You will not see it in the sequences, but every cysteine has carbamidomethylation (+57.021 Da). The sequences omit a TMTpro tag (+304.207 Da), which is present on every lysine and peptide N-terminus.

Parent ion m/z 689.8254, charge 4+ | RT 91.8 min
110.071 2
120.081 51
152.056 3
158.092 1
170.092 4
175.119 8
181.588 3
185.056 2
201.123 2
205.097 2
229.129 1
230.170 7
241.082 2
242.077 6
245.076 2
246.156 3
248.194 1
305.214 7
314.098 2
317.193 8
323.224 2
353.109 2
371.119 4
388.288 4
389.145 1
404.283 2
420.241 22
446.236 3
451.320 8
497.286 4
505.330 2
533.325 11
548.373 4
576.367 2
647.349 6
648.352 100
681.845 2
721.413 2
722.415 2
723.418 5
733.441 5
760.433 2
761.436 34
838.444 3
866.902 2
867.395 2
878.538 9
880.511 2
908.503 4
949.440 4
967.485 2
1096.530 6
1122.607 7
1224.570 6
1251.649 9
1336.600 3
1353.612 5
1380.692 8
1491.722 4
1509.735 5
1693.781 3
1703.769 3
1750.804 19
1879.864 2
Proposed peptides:
- DIDLFGS(ph)DEEEEDKEAAR (prob. 99%)
Monoisotopic mass: 2755.2723 Da; Intensity explained: 75%; Bonds covered: 15 of 17; Protein match: Elongation factor 1-delta (Eef1d, P57776); Location: 156-173; Taxon: Mus musculus; Order taken from the database: G6-D8
Annotated peaks:
ion	m/z
F immonium	120.081
y1-NH3	158.092
y1	175.119
internal-FG	205.097
y2-NH3	229.129
internal-DE	245.076
y2	246.156
tag ion	305.214
y3	317.193
b1	420.241
y4	446.236
y6++	497.286
a2	505.330
b2	533.325
b3	648.352
y9-H2O++	681.845
a4	733.441
b4	761.436
y5	878.538
a5	880.511
b5	908.503
y14-H3PO4++	949.440
y7	1122.607
y8	1251.649
y9	1380.692
y10-H2O	1491.722
y10	1509.735
y12-H3PO4	1693.781
y13-H3PO4	1750.804

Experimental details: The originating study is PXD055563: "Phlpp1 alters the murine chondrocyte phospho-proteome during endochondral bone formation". Species: Mus musculus. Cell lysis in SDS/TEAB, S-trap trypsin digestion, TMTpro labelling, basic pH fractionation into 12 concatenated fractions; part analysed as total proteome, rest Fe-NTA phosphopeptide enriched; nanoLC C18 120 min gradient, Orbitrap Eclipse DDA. Experimental condition: material: chondrocytes; extract: phosphopeptide enriched (Fe-NTA); fraction: 10. Proteolytic enzyme: trypsin.